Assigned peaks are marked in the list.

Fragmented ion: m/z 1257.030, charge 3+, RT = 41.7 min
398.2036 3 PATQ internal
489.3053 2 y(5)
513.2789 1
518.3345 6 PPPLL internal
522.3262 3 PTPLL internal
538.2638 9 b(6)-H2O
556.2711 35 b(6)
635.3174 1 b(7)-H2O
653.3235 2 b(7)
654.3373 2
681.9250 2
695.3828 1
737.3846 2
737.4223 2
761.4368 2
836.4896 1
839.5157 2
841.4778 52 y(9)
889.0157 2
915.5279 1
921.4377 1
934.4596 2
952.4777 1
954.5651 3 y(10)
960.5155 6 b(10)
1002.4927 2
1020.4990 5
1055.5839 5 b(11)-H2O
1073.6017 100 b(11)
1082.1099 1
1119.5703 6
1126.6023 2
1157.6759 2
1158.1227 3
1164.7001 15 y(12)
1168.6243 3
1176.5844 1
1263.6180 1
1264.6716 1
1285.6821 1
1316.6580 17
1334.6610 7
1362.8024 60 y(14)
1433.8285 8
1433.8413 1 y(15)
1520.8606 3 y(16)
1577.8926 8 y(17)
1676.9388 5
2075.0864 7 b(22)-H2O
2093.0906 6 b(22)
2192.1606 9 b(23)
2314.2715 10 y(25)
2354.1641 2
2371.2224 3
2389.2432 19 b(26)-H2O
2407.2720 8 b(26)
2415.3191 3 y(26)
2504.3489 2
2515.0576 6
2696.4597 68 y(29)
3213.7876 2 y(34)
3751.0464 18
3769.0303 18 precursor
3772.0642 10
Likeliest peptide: ASPATQPPPLLPPSTPGPDATVVGSAPTPLLPPSATAAVK, probability 90%
Mods: none
Chemical formula: C171H278N42O53
Theoretical neutral mass: 3768.0349 Da
Intensity explained: 78%
Bonds covered: 15 of 39
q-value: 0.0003
Protein match: KH domain-containing, RNA-binding, signal transduction-associated protein 1 (Khdrbs1, Q60749)

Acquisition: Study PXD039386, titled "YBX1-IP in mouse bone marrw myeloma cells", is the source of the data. Sample from Mus musculus. The sample: material: bone marrow myeloma cells; treatment: immunoprecipitation with anti-YBX1 antibody; extract: YBX1 immunoprecipitate, in-gel trypsin digest. Digestion: trypsin. Instrument = Q Exactive HF; fragmentation = CID.